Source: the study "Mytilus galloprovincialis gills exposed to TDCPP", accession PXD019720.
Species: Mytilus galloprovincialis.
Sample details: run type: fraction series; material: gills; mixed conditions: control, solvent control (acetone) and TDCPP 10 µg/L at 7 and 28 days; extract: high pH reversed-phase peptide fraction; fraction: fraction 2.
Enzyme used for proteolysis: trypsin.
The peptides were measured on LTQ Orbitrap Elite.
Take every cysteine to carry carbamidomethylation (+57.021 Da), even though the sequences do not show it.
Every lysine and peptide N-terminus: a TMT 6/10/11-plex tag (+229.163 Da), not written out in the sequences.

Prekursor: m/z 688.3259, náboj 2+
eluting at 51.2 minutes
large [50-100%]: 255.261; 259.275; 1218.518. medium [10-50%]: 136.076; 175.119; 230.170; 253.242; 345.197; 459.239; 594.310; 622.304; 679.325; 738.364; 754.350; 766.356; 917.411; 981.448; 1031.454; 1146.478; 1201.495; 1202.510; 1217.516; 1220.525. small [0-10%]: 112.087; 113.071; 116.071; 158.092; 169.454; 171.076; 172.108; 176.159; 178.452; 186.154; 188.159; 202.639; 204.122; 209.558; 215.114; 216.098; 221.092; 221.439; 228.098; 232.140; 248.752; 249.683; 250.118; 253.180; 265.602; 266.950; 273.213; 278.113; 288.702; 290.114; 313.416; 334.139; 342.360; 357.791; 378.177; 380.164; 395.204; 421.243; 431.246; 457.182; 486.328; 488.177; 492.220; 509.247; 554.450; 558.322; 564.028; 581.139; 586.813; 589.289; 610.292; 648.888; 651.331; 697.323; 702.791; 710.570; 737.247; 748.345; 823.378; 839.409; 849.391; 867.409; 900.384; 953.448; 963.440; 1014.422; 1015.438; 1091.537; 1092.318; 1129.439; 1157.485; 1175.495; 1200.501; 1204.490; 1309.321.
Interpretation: DNYGSTNYGR
Certainty: 0.99
PTMs: only the fixed ones
Calculated monoisotopic mass: 1374.6367 Da
Intensity explained: 44%
Protein: Epidermal growth factor receptor kinase substrate 8 (MGAL_10B049922, A0A8B6GM96)
Organism: Mytilus galloprovincialis
Measured neutral mass: 1374.637 Da
Fragment assignments: 175.119 is y1 +R | 232.140 is y2 +G | 395.204 is y3 +Y | 509.247 is y4 +N | 610.292 is y5 +T | 697.323 is y6 +S | 754.350 is y7 +G | 917.411 is y8 +Y | 1031.454 is y9 +N | 345.197 is b1 +D | 459.239 is b2 +N | 622.304 is b3 +Y | 679.325 is b4 +G | 766.356 is b5 +S | 867.409 is b6 +T | 981.448 is b7 +N | 158.092 is y1-NH3 | 215.114 is y2-NH3 | 378.177 is y3-NH3 | 492.220 is y4-NH3 | 900.384 is y8-NH3 | 1014.422 is y9-NH3 | 748.345 is b5-H2O | 849.391 is b6-H2O | 963.440 is b7-H2O | 431.246 is a2 | 594.310 is a3 | 651.331 is a4 | 738.364 is a5 | 839.409 is a6 | 953.448 is a7 | 112.087 is immonium R-NH3 | 136.076 is immonium Y | 230.170 is cleaved tag